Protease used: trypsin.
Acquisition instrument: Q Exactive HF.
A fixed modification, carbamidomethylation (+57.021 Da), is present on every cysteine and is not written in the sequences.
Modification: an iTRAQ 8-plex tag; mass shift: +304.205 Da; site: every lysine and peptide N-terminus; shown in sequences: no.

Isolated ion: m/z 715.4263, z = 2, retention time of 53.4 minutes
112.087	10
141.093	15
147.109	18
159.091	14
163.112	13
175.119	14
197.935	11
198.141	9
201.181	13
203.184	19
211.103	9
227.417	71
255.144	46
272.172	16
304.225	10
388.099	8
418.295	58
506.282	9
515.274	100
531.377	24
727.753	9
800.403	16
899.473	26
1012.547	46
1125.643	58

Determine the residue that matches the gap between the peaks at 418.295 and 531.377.
The gap amounts to 113.082; the matching residue is leucine or isoleucine (L/I) at residue mass 113.084.

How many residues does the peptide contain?
Number of residues: 10.

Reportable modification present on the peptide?
Negative.

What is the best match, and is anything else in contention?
{"IIVAVDGWPR": "99%"}

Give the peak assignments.
112.09 (R-NH3 immonium), 159.09 (W immonium), 175.12 (y1), 255.14 (y2-NH3), 272.17 (y2), 418.30 (b1), 515.27 (y4), 531.38 (b2), 800.40 (y7), 899.47 (y8), 1012.55 (y9)

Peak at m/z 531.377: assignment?
The ion b2 gives the peak at m/z 531.377; it corresponds to the first 2 residues (II), charge 1+.